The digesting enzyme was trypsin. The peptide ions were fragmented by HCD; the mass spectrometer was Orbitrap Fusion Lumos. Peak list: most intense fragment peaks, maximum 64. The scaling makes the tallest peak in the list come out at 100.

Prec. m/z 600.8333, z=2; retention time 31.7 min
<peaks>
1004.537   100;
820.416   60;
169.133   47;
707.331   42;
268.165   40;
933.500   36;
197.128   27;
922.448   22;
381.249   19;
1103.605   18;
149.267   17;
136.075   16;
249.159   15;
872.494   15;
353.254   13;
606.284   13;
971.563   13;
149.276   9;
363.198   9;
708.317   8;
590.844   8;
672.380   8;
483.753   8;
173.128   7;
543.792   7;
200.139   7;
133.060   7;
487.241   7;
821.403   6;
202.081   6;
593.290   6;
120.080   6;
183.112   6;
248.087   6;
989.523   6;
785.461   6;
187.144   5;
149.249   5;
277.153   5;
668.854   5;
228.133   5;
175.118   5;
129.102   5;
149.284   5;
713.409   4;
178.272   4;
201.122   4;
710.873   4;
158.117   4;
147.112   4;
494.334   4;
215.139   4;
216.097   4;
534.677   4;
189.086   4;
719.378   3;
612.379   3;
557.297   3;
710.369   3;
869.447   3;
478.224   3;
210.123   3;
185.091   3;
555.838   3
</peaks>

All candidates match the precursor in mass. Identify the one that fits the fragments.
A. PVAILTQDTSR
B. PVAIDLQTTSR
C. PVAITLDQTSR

Answer: A (PVAILTQDTSR). b and y ions that find a matching peak: 13 for A, 9 for B and 11 for C.

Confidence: 0.99
Ions assigned: 175.118 is y1 +R, 363.198 is y3 +TS, 478.224 is y4 +D, 606.284 is y5 +Q, 707.331 is y6 +T, 820.416 is y7 +L, 933.500 is y8 +I, 1004.537 is y9 +A, 1103.605 is y10 +V, 197.128 is b2 +PV, 268.165 is b3 +A, 381.249 is b4 +I, 494.334 is b5 +L, 543.792 is y10-NH3 2+, 169.133 is a2, 353.254 is a4, 187.144 is internal-LT-CO, 189.086 is internal-TS, 215.139 is internal-LT